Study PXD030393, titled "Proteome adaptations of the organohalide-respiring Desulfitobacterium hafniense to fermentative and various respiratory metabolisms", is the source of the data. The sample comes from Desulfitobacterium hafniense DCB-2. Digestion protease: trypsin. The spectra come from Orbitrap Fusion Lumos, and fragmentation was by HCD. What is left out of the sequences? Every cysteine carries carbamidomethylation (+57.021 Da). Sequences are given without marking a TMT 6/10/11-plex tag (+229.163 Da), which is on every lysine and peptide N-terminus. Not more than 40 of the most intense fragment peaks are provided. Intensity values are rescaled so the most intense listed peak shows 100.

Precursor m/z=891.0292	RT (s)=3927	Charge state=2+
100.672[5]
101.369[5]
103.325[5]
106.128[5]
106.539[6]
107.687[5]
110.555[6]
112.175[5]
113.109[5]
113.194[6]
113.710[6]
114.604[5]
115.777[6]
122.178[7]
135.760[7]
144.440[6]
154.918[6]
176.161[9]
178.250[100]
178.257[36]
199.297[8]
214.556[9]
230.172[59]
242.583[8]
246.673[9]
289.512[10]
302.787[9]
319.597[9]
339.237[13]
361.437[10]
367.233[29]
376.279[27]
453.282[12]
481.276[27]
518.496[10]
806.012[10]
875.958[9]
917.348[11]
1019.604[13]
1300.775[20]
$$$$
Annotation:
| m/z | ion |
|---|---|
| 230.172 | cleaved tag |
| 339.237 | a1+ |
| 367.233 | b1+ |
| 376.279 | y1+ |
| 453.282 | a2+ |
| 481.276 | b2+ |
| 1019.604 | y7+ |
| 1300.775 | y10+ |
ID: HNPAITTEAQIK
Est. probability: 90%
Next best: none
Calculated mass: 1780.0249 Da
Precursor mass error: +10.6 ppm
Intensity explained: 36%
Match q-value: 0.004
Protein's organism: Desulfitobacterium hafniense
Precursor neutral mass: 1780.044 Da
Order not shown by the fragments: P3-I5, T6-I11